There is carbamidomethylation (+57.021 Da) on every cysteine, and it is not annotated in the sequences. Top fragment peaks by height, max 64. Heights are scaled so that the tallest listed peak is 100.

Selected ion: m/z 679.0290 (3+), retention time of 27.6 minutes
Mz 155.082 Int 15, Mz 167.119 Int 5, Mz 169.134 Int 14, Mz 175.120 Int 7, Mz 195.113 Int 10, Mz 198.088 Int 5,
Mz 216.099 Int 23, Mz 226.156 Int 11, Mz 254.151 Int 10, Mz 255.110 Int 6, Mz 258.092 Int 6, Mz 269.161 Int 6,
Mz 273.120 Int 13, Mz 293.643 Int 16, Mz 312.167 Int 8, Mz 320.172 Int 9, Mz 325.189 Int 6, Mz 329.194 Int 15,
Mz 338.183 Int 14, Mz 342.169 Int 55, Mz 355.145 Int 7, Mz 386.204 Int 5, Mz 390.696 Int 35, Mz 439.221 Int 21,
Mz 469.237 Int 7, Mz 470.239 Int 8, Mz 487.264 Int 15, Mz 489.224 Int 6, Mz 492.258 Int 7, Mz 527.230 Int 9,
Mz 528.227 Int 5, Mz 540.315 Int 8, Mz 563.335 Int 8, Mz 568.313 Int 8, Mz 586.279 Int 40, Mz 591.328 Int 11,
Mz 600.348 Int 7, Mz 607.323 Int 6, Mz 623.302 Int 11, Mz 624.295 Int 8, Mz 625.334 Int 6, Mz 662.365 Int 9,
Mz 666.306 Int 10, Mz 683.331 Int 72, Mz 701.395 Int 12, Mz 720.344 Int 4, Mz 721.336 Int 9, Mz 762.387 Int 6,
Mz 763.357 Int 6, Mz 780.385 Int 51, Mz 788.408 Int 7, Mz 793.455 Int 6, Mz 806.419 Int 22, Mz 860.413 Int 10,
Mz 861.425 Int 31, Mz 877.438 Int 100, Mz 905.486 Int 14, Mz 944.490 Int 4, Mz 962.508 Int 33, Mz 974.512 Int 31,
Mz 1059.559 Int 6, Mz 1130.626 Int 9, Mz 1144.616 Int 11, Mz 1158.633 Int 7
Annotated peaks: y1 = 175.120, y3 = 329.194, y4 = 489.224, y5 = 586.279, y5^2+ = 293.643, y6 = 683.331, y6^2+ = 342.169, y7 = 780.385, y7^2+ = 390.696, y8 = 877.438, y8^2+ = 439.221, b3 = 338.183, b5 = 492.258, b6 = 591.328, b7 = 662.365, b9 = 806.419, b10 = 905.486, b11 = 962.508, b12 = 1059.559, b13 = 1158.633, y3-NH3 = 312.167, y6-NH3 = 666.306, y7-NH3 = 763.357, y8-NH3 = 860.413, b3-H2O = 320.172, b9-H2O = 788.408, b11-H2O = 944.490, a6 = 563.335, int. PG = 155.082, int. PP-CO = 167.119, int. PP = 195.113, int. ASG-H2O = 198.088, int. ASG = 216.099, int. PGV = 254.151, int. PC = 258.092, int. PGVA = 325.189, int. PPC = 355.145
Peptide: VTHPGVASGVGPVPPPPCPGR [99%]
Modified residues: only the fixed ones; Chemical formula: C90H143N27O25S; Calculated monoisotopic mass: 2034.0469 Da; Mass error: +9.0 ppm; Backbone bonds with an ion: 15 of 20; Protein match: Alpha-2-HS-glycoprotein (AHSG, O70159); Species: Cavia porcellus; Observed mass: 2034.065 Da

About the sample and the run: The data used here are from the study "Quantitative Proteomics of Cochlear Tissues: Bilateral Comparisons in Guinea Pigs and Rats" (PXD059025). Species in the dataset: Rattus norvegicus and Cavia porcellus. Whole cochlear tissue from healthy guinea pigs and rats was profiled by label-free proteomics to build a cochlear proteome for each species and to compare protein expression between left and right ears. Proteins were separated by SDS-PAGE and gel slices analysed separately; only a subset of gel-slice runs from one animal per species is present here. Conditions of this sample: run type: fraction series; material: cochlea (whole tissue); health: healthy; extract: SDS-PAGE in-gel trypsin digest; fraction: gel slice 4. For digestion, trypsin was used. The fragmentation method was HCD, and the measurements were made on Q Exactive.